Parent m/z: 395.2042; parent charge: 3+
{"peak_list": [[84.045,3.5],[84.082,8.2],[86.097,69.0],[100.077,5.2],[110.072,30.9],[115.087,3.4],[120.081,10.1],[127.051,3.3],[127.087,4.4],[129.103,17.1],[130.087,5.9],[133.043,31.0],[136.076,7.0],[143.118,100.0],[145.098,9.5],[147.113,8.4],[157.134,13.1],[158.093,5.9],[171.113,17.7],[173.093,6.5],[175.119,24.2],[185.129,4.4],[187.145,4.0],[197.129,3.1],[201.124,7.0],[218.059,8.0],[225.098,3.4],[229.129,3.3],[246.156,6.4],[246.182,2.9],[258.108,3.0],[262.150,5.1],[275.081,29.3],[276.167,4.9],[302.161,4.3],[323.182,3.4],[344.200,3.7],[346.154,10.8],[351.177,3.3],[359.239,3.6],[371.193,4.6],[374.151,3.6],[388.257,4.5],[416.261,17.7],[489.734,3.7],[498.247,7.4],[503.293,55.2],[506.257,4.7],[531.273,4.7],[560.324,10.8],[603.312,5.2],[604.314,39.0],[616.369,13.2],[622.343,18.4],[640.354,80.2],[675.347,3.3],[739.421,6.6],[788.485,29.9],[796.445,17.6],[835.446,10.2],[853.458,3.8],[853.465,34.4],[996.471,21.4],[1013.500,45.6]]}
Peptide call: GLC[+57.0215]GGVHSGLAR
Confidence in the match: 0.99
Chemical formula: C48H82N18O15S
Precursor mass error: -1.7 ppm
Matched intensity: 71%
Bond coverage: 10 of 11
From protein: ATP synthase subunit gamma (SMACR_04615, A0A8S9A2K9)
Protein positions: 105-116
Observed mass: 1182.591 Da
Annotated peaks: 86.097 (imm L/I); 110.072 (imm H); 133.043 (imm C(cam)); 143.118 (a2); 157.134 (internal-LA-28); 158.093 (y1-17); 171.113 (b2); 175.119 (y1); 185.129 (internal-LA); 218.059 (internal-C[+57.0215]G); 225.098 (internal-HS); 229.129 (y2-17); 246.156 (y2); 275.081 (internal-C[+57.0215]GG); 351.177 (internal-GGVH); 359.239 (y3); 374.151 (internal-C[+57.0215]GGV); 416.261 (y4); 498.247 (y10-18^2); 503.293 (y5); 622.343 (y6-18); 640.354 (y6); 739.421 (y7); 796.445 (y8); 835.446 (y9-18); 853.465 (y9); 996.471 (y10-17); 1013.500 (y10)

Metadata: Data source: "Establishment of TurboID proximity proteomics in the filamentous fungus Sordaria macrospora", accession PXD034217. In terms of species, the sample is from Sordaria macrospora. The sample: material: mycelium; medium: Sordaria Westergaard's medium with 50 nM biotin and 40 mg/L arginine; time: 4 days growth; treatment: biotin boost 10 µM, 30 min; extract: biotin affinity purification (Strep-Tactin). Proteolysis: trypsin. Instrument for these spectra: Q Exactive HF. Peaks come from MaxQuant's processed lists, in which most multiply charged fragments are given as 1+.